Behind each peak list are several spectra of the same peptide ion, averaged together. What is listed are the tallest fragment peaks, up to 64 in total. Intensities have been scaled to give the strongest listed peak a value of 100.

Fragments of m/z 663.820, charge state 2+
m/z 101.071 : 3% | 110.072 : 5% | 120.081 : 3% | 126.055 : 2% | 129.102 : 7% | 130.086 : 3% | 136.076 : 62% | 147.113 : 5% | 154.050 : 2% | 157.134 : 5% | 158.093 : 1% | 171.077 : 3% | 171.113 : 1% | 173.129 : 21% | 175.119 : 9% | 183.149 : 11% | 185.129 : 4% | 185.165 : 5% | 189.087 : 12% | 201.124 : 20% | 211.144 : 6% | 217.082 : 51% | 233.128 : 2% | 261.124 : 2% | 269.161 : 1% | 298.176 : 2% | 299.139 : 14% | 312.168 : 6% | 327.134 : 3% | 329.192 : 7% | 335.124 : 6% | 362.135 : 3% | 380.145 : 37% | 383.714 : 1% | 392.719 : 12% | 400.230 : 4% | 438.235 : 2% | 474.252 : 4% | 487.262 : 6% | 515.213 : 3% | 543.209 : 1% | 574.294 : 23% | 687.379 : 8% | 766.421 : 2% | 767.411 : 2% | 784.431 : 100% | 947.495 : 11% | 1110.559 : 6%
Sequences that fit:
1) SEYYPISSAPGR - near certain
PTMs: none; Calculated monoisotopic mass: 1325.6252 Da; Matched intensity: 89%; Residues whose order the peaks leave open: S1-E2, P10-G11
Marked peaks: 175.12 [y1], 329.19 [y3], 400.23 [y4], 487.26 [y5], 574.29 [y6], 687.38 [y7], 784.43 [y8], 392.72 [y8++], 947.50 [y9], 474.25 [y9++], 1110.56 [y10], 217.08 [b2], 380.15 [b3], 543.21 [b4], 158.09 [y1-NH3], 312.17 [y3-NH3], 766.42 [y8-H2O], 767.41 [y8-NH3], 383.71 [y8-H2O++], 362.14 [b3-H2O], 189.09 [a2], 515.21 [a4], 173.13 [int IS-CO], 183.15 [int PI-CO], 201.12 [int IS], 211.14 [int PI], 233.13 [int YP-CO], 261.12 [int YP], 298.18 [int PIS], 299.14 [int YY-CO], 327.13 [int YY], 136.08 [Y immonium]

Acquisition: The material is from Escherichia coli. Fragmentation | HCD.